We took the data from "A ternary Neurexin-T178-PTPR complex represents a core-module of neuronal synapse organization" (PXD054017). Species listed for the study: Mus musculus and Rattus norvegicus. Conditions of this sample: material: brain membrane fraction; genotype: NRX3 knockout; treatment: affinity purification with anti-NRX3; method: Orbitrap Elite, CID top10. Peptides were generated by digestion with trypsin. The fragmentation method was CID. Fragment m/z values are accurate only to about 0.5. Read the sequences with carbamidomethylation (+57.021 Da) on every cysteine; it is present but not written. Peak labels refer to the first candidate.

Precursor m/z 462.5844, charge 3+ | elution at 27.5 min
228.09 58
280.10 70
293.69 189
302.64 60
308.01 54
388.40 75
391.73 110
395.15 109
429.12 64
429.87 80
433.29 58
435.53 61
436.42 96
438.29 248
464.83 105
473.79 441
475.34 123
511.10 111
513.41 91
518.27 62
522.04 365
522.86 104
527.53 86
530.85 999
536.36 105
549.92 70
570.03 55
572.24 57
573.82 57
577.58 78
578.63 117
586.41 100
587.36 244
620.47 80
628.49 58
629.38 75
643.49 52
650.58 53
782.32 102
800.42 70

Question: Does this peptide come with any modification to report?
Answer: Yes. Mods: cyclisation to pyroglutamate on the N-terminus.

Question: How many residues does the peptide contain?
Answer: A total of 12 residues.

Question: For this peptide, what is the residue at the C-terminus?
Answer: Lysine, K.

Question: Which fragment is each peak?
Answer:
388.40 → y3 +IKK
475.34 → y4 +S
302.64 → y5²⁺ +E
438.29 → y7²⁺ +RD
473.79 → y8²⁺ +A
530.85 → y9²⁺ +N
511.10 → b5
782.32 → b7 +RD
391.73 → b7²⁺
620.47 → b11²⁺
586.41 → y5-H2O
464.83 → y8-H2O²⁺
522.04 → y9-H2O²⁺
587.36 → y10²⁺ or y5-NH3

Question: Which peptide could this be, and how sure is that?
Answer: [Gln->pyro-Glu]-QTLNARDESIKK (99%)

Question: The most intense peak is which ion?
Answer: At m/z 530.85: y9²⁺, corresponding to the last 9 residues (NARDESIKK), charge 2+.

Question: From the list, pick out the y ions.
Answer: y3, y4, y5, y7, y8 and y9.

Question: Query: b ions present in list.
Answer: b5, b7 and b11.

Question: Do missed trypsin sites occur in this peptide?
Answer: 2, C-terminal to R6 and K11.